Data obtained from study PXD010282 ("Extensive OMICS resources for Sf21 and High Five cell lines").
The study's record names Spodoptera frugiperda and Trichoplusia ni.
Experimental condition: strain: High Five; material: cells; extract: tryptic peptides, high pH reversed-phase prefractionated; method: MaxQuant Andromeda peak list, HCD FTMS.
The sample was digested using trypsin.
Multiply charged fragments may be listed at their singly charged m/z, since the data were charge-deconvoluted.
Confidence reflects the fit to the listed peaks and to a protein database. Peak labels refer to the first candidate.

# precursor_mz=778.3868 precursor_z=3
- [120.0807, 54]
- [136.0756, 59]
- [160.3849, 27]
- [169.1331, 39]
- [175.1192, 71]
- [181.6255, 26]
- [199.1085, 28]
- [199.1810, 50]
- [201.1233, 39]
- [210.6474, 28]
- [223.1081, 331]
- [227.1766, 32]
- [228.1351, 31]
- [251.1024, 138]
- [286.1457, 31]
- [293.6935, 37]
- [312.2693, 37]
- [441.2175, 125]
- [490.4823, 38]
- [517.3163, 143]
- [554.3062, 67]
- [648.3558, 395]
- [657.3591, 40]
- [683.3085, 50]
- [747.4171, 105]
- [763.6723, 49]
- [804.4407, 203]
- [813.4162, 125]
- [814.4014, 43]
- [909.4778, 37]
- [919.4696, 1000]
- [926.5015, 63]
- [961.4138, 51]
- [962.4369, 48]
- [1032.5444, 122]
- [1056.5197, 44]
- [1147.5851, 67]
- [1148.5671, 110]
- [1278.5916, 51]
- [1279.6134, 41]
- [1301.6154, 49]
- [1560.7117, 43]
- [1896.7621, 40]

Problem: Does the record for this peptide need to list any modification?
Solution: Yes: deamidation on N13.

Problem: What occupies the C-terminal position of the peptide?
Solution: The residue is arginine (R).

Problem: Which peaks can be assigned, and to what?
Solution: [(175.1192, "y1"), (199.1810, "a2"), (227.1766, "b2"), (228.1351, "int NL"), (517.3163, "y4"), (648.3558, "y5"), (747.4171, "y6"), (804.4407, "y7"), (813.4162, "b7"), (909.4778, "b8-NH3"), (919.4696, "y8"), (926.5015, "b8"), (1032.5444, "y9"), (1147.5851, "y10"), (1301.6154, "b11")]

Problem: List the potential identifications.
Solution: ILQQTDNLEMDLN[+0.9840]GVMTLQR - 99%

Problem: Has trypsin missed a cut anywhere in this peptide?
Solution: It has none.

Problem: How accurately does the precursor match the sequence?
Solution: m/z calculated: 778.3874. Resulting error: -0.7 ppm.